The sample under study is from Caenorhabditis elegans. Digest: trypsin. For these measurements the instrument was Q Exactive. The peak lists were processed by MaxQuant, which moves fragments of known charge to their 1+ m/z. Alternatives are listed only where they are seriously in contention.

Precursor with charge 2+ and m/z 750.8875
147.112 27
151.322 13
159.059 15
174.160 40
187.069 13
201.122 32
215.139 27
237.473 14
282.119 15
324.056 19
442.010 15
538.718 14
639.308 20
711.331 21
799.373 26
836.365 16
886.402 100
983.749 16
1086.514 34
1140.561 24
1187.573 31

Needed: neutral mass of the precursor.
Result 1499.760 Da; calc: (m/z − 1.00728) × 2.

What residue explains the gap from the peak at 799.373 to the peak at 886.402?
Gap: 87.029 | Match: serine (S) | Residue mass: 87.032

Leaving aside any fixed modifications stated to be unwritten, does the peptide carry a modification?
No, nothing to report.

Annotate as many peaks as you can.
147.112 y1, 799.373 y6, 886.402 y7, 1086.514 y9, 1187.573 y10, 201.122 b2, 215.139 internal LT

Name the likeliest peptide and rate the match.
{"ISLTTVSAWEHEK": "99%"}

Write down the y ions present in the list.
y1, y6, y7, y9 and y10.

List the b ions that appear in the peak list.
b2.